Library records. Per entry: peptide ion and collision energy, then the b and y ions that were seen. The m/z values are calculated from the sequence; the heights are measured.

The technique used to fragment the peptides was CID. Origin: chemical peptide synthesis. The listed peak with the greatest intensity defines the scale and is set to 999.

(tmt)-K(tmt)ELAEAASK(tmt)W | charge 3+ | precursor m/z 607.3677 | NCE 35
(1233.668, 13) (y9)
(1171.709, 26) (b7)
(1104.625, 66) (y8)
(1100.672, 26) (b6)
(1029.635, 39) (b5)
(991.541, 131) (y7)
(920.504, 131) (y6)
(900.592, 39) (b4)
(829.555, 26) (b3)
(808.503, 26) (b9++)
(791.461, 276) (y5)
(720.424, 329) (y4)
(716.471, 53) (b2)
(649.387, 342) (y3)
(629.874, 210) (b8++)
(587.428, 105) (b1)
(586.358, 487) (b7++)
(562.355, 145) (y2)
(550.839, 539) (b6++)
(515.321, 999) (b5++)
(450.800, 381) (b4++)
(415.281, 381) (b3++)
(358.739, 460) (b2++)
(294.218, 39) (b1++)

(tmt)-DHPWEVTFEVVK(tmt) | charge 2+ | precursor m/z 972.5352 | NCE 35
(1599.873, 230) (y11)
(1568.795, 220) (b11)
(1469.726, 170) (b10)
(1462.814, 999) (y10)
(1370.658, 240) (b9)
(1365.762, 190) (y9)
(1241.615, 80) (b8)
(1179.682, 260) (y8)
(1094.547, 60) (b7)
(1050.640, 430) (y7)
(993.499, 270) (b6)
(951.571, 609) (y6)
(894.431, 809) (b5)
(850.524, 270) (y5)
(800.440, 90) (y11++)
(784.901, 30) (b11++)
(765.388, 160) (b4)
(735.367, 40) (b10++)
(731.911, 40) (y10++)
(703.455, 200) (y4)
(685.833, 110) (b9++)
(621.311, 30) (b8++)
(579.309, 60) (b3)
(574.413, 330) (y3)
(547.777, 20) (b7++)
(497.253, 20) (b6++)
(482.256, 759) (b2)
(476.289, 70) (y6++)
(475.344, 290) (y2)
(376.276, 450) (y1)
(345.197, 549) (b1)

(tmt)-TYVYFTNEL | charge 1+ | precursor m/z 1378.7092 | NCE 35
(1247.615, 999) (b8)
(1118.572, 340) (b7)
(1048.499, 10) (y8)
(1004.529, 360) (b6)
(903.481, 549) (b5)
(756.413, 500) (b4)
(593.350, 370) (b3)
(494.281, 160) (b2)
(476.235, 30) (y4)

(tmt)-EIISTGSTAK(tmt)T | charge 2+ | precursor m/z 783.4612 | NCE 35
(1207.710, 210) (y10)
(1094.625, 410) (y9)
(1089.599, 100) (b9)
(1018.562, 60) (b8)
(981.541, 649) (y8)
(917.514, 70) (b7)
(894.509, 290) (y7)
(830.482, 70) (b6)
(793.462, 220) (y6)
(773.461, 210) (b5)
(736.440, 120) (y5)
(723.932, 999) (b10++)
(672.413, 340) (b4)
(649.408, 120) (y4)
(585.381, 430) (b3)
(548.361, 90) (y3)
(491.274, 10) (y8++)
(477.323, 110) (y2)
(472.297, 500) (b2)
(359.213, 380) (b1)

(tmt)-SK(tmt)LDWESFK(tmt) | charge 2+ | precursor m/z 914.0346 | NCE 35
(1510.867, 30) (y8)
(1451.793, 60) (b8)
(1304.725, 80) (b7)
(1217.693, 360) (b6)
(1153.609, 90) (y7)
(1088.651, 90) (b5)
(1040.525, 140) (y6)
(925.498, 999) (y5)
(902.571, 959) (b4)
(787.544, 150) (b3)
(755.937, 70) (y8++)
(739.419, 160) (y4)
(726.400, 30) (b8++)
(674.460, 170) (b2)
(652.866, 70) (b7++)
(610.376, 519) (y3)
(609.350, 70) (b6++)
(544.829, 809) (b5++)
(523.344, 100) (y2)
(463.253, 30) (y5++)
(451.789, 70) (b4++)
(376.276, 310) (y1)
(370.213, 10) (y4++)

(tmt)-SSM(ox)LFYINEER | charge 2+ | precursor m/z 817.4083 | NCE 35
(1459.698, 482) (b10)
(1330.655, 827) (b9)
(1317.614, 172) (y10)
(1230.582, 138) (y9)
(1201.612, 103) (b8)
(1087.570, 448) (b7)
(1083.547, 482) (y8)
(974.485, 655) (b6)
(970.463, 517) (y7)
(823.394, 310) (y6)
(664.354, 344) (b4)
(660.331, 310) (y5)
(659.311, 34) (y10++)
(551.270, 172) (b3)
(547.247, 207) (y4)
(433.204, 69) (y3)
(404.234, 138) (b2)
(317.202, 207) (b1)
(304.162, 999) (y2)

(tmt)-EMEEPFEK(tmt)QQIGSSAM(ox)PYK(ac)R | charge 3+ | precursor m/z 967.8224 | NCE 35
(1780.958, 70) (y13)
(1734.877, 10) (b10)
(1606.819, 30) (b9)
(1478.760, 40) (b8)
(1423.700, 40) (y12)
(1364.174, 160) (b19++)
(1295.641, 110) (y11)
(1279.121, 70) (b18++)
(1272.127, 100) (y19++)
(1206.607, 70) (y18++)
(1197.590, 80) (b17++)
(1167.583, 120) (y10)
(1149.063, 460) (b16++)
(1142.086, 200) (y17++)
(1121.502, 290) (b7)
(1077.564, 529) (y16++)
(1075.546, 420) (b15++)
(1054.499, 310) (y9)
(1040.027, 190) (b14++)
(1029.038, 30) (y15++)
(997.477, 130) (y8)
(996.511, 210) (b13++)
(992.460, 160) (b6)
(952.995, 280) (b12++)
(924.484, 999) (b11++)
(910.445, 220) (y7)
(890.982, 320) (y13++)
(867.942, 729) (b10++)
(845.391, 100) (b5)
(823.413, 70) (y6)
(803.913, 500) (b9++)
(752.376, 120) (y5)
(748.339, 719) (b4)
(739.884, 310) (b8++)
(712.354, 10) (y12++)
(619.296, 380) (b3)
(605.341, 450) (y4)
(508.288, 30) (y3)
(490.253, 120) (b2)
(376.692, 90) (y5++)
(359.213, 180) (b1)
(345.224, 60) (y2)

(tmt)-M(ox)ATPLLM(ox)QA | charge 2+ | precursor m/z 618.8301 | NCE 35
(1019.547, 666) (b7)
(872.511, 999) (b6)
(860.455, 46) (y8)
(789.417, 92) (y7)
(759.427, 620) (b5)
(688.370, 689) (y6)
(646.343, 34) (b4)
(591.317, 976) (y5)
(549.290, 884) (b3)
(478.233, 287) (y4)
(448.243, 92) (b2)
(377.206, 92) (b1)
(365.149, 333) (y3)
(218.114, 115) (y2)

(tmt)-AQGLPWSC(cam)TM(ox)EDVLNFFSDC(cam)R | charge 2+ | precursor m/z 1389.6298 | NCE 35
(1896.756, 100) (y15)
(1833.871, 200) (b14)
(1809.724, 100) (y14)
(1621.719, 400) (b12)
(1506.692, 100) (b11)
(1272.568, 300) (y10)
(1230.614, 100) (b9)
(1157.541, 999) (y9)
(1129.566, 100) (b8)
(1058.472, 400) (y8)
(969.536, 200) (b7)
(945.388, 300) (y7)
(882.503, 200) (b6)
(831.345, 200) (y6)
(684.277, 200) (y5)
(599.371, 899) (b4)
(537.209, 100) (y4)
(486.287, 300) (b3)
(429.266, 100) (b2)

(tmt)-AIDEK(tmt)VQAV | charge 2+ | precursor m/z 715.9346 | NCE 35
(1130.662, 110) (y8)
(1114.687, 40) (b6)
(1017.578, 130) (y7)
(1015.619, 30) (b5)
(902.551, 509) (y6)
(773.508, 110) (y5)
(658.361, 360) (b4)
(657.395, 539) (b8++)
(621.877, 999) (b7++)
(557.847, 350) (b6++)
(529.318, 599) (b3)
(509.293, 10) (y7++)
(508.313, 210) (b5++)
(414.291, 70) (b2)
(301.207, 80) (b1)

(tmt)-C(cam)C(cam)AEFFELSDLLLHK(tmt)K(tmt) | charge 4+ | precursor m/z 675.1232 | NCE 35
(1488.634, 20) (b10)
(1324.872, 30) (y7)
(1286.575, 20) (b8)
(1173.491, 170) (b7)
(1044.448, 120) (b6)
(983.677, 60) (y4)
(974.587, 90) (y12++)
(901.053, 210) (y11++)
(897.380, 480) (b5)
(870.593, 40) (y3)
(827.519, 360) (y10++)
(774.739, 80) (b15+++)
(770.097, 10) (y15+++)
(762.997, 549) (y9++)
(750.311, 410) (b4)
(733.534, 60) (y2)
(716.754, 30) (y14+++)
(706.456, 999) (y8++)
(693.075, 20) (y13+++)
(662.939, 180) (y7++)
(650.061, 130) (y12+++)
(621.269, 100) (b3)
(605.426, 260) (y6++)
(601.038, 100) (y11+++)
(552.015, 100) (y10+++)
(550.232, 120) (b2)
(548.884, 500) (y5++)
(509.001, 120) (y9+++)
(492.342, 639) (y4++)
(471.306, 70) (y8+++)
(442.295, 40) (y7+++)
(435.800, 709) (y3++)
(403.953, 70) (y6+++)
(390.201, 20) (b1)
(376.276, 260) (y1)
(367.270, 150) (y2++)
(366.258, 40) (y5+++)
(328.564, 20) (y4+++)
(290.869, 20) (y3+++)